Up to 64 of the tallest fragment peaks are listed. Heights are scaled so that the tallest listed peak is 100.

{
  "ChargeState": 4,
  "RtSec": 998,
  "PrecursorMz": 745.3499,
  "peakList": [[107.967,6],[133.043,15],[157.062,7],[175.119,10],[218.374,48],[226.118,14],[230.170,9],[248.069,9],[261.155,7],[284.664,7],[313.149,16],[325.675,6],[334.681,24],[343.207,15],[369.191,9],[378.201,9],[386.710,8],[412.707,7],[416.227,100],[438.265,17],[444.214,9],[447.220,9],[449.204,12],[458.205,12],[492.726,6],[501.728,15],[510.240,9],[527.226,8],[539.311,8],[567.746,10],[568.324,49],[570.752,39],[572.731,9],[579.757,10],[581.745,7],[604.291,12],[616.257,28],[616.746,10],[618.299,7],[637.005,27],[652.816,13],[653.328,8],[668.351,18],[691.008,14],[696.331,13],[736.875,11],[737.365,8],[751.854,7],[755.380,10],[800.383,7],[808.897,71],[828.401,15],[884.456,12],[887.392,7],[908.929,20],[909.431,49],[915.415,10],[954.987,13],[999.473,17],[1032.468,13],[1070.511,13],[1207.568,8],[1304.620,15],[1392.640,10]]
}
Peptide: [TMT6plex]-AHTESC[Carbamidomethyl]SC[Carbamidomethyl]SLPQSPHADNTTPGAPAR (high)
PTMs: a TMT 6/10/11-plex tag on the N-terminus, carbamidomethylation on C6 and carbamidomethylation on C8 | Bonds covered: 17 of 25 | Neutral mass: 2977.370 Da
Peak identities: 175.12 [y1+], 343.21 [y3+], 568.32 [y6+], 284.66 [y6++], 884.46 [y9+], 999.47 [y10+], 1070.51 [y11+], 1207.57 [y12+], 604.29 [y12++], 1304.62 [y13+], 652.82 [y13++], 696.33 [y14++], 808.90 [y16++], 908.93 [y18++], 1032.47 [y20++], 438.27 [b2+], 539.31 [b3+], 668.35 [b4+], 334.68 [b4++], 755.38 [b5+], 378.20 [b5++], 915.42 [b6+], 458.21 [b6++], 501.73 [b7++], 581.75 [b8++], 751.85 [y15-NH3++], 800.38 [y16-NH3++], 261.16 [b3-H2O++], 325.68 [b4-H2O++], 737.37 [b5-H2O+], 369.19 [b5-H2O++], 449.20 [b6-H2O++], 492.73 [b7-H2O++], 572.73 [b8-H2O++], 616.26 [b9-H2O++], 226.12 [PQ internal], 248.07 [SC[Carbamidomethyl] internal], 313.15 [PQS internal], 618.30 [PQSPHA internal], 133.04 [Imm-C(cam)], 230.17 [whole tag]

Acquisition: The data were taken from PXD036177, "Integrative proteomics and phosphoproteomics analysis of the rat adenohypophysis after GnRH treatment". Species sampled: Rattus norvegicus. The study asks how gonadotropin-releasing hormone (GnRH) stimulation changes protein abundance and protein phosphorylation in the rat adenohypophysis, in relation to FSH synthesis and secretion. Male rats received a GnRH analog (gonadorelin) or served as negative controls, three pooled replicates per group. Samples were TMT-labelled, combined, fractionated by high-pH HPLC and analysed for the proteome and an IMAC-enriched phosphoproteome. Sample details: material: adenohypophysis; multiplexed conditions: negative control and GnRH (gonadorelin) treated. For digestion, trypsin was used. Instrument and fragmentation method: Q Exactive HF, HCD.